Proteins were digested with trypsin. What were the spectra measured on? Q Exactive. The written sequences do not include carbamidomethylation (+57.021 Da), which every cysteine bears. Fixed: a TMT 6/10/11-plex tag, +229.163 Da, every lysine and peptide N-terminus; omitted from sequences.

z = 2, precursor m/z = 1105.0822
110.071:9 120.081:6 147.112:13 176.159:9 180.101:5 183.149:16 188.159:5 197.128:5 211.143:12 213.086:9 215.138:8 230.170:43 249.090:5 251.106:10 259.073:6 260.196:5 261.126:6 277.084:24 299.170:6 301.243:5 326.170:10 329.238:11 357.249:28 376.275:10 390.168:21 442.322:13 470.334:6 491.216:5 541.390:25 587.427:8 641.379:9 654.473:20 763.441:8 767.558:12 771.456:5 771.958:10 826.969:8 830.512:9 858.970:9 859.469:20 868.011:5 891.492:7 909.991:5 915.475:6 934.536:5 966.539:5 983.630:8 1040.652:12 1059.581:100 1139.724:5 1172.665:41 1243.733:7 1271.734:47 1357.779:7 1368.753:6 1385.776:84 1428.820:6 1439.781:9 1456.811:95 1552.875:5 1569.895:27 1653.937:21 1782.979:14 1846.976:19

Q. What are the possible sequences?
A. KNENDIVNAIM(+15.99)ELTM
Probability: 98%

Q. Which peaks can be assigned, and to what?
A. 251.11 y2, 587.43 b1, 830.51 b3, 1059.58 b5, 1172.67 b6, 1271.73 b7, 1385.78 b8, 1456.81 b9, 1569.90 b10, 858.97 b11^2, 1368.75 b8-NH3, 1439.78 b9-NH3, 1552.88 b10-NH3, 1243.73 a7, 1357.78 a8, 1428.82 a9, 197.13 internal LT-H2O, 215.14 internal LT, 249.09 internal M(+15.99)E-CO, 259.07 internal M(+15.99)E-H2O, 261.13 internal IM(+15.99), 277.08 internal M(+15.99)E, 299.17 internal NAI, 390.17 internal IM(+15.99)E, 491.22 internal M(+15.99)ELT, 230.17 intact tag

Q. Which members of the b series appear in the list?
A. b1, b3, b5, b6, b7, b8, b9, b10 and b11.

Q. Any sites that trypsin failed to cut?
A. 1 found, after K1.